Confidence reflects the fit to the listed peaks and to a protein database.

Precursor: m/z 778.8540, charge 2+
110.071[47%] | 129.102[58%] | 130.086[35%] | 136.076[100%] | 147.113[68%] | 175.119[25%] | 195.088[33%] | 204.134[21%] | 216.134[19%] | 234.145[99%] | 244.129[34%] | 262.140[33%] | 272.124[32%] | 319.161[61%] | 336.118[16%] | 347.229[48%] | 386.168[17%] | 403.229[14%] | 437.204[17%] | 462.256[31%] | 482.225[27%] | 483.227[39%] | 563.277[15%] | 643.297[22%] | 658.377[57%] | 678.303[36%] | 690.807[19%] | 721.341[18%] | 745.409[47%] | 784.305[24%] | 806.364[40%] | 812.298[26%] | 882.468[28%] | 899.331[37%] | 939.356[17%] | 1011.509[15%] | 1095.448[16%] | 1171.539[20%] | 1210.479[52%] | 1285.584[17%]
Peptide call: N[Deamidated]GVNC[Carbamidomethyl]EHSPVDLSK, 99%
Modified residues: deamidation on N1 and carbamidomethylation on C5; Formula: C63H101N19O25S; Calculated mass: 1555.6937 Da; Mass error: -0.1 ppm; Observed mass: 1555.693 Da; Residues whose order the peaks leave open: G2-V3, P9-V10
Peak labels:
110.071: imm H
129.102: y1-H2O
130.086: y1-NH3
147.113: y1
216.134: y2-H2O
234.145: y2
244.129: a3
272.124: b3
347.229: y3
386.168: b4
462.256: y4
643.297: y11²⁺
658.377: y6
721.341: y13²⁺
745.409: y7
784.305: a7
812.298: b7
882.468: y8
899.331: b8
1011.509: y9
1095.448: b10
1171.539: y10
1210.479: b11
1285.584: y11

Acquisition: Sample species: Homo sapiens. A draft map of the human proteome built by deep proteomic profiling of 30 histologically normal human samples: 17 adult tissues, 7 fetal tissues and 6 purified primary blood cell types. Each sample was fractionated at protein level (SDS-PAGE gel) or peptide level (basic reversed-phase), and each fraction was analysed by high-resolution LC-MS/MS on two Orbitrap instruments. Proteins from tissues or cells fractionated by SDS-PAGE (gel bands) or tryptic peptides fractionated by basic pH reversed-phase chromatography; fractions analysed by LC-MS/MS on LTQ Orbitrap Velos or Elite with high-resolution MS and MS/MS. Experimental condition: clinical group: histologically normal; time: adult; material: retina; extract: basic reversed-phase peptide fractionation; method: basic reversed-phase fractionation, LTQ Orbitrap Elite; fraction: 18. Enzyme used for proteolysis: trypsin. How were the ions fragmented? By HCD.